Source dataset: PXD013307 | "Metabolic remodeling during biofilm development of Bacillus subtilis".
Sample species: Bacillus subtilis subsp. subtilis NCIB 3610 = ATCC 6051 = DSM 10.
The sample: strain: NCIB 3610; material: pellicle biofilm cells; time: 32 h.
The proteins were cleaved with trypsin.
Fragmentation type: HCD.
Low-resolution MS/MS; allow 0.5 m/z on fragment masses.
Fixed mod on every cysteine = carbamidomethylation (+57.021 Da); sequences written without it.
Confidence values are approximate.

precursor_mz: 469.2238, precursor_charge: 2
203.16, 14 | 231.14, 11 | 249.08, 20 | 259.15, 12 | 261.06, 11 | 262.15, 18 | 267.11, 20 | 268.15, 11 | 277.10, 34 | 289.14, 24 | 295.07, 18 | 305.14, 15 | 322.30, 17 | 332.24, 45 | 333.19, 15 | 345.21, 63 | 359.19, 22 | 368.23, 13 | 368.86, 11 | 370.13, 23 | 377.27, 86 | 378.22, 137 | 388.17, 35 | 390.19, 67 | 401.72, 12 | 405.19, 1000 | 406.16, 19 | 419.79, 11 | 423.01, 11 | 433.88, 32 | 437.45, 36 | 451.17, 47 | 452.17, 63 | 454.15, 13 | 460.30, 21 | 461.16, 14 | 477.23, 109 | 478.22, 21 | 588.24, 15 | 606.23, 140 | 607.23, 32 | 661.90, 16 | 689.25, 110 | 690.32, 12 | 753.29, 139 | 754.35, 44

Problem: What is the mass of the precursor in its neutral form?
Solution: It is 936.433 Da, since (m/z − 1.00728) × 2 gives that value.

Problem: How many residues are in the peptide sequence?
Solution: Residue count: 9.

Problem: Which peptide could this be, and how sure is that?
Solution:
#1 AIM(ox)ESGASR [near certain]

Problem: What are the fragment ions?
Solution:
b3 332.24
y7++ 377.27
y4 390.19
y8++ 433.88
y5 477.23
y5 M+1 478.22
y6 606.23
y6 M+1 607.23
y7 753.29
y7 M+1 754.35

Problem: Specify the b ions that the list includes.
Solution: b3.

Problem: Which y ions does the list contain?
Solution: y4, y5, y6, y7 and y8.

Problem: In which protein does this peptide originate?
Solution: Para-nitrobenzyl esterase (pnbA, P37967), residues 211 to 219.

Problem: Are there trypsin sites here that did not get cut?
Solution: None were missed.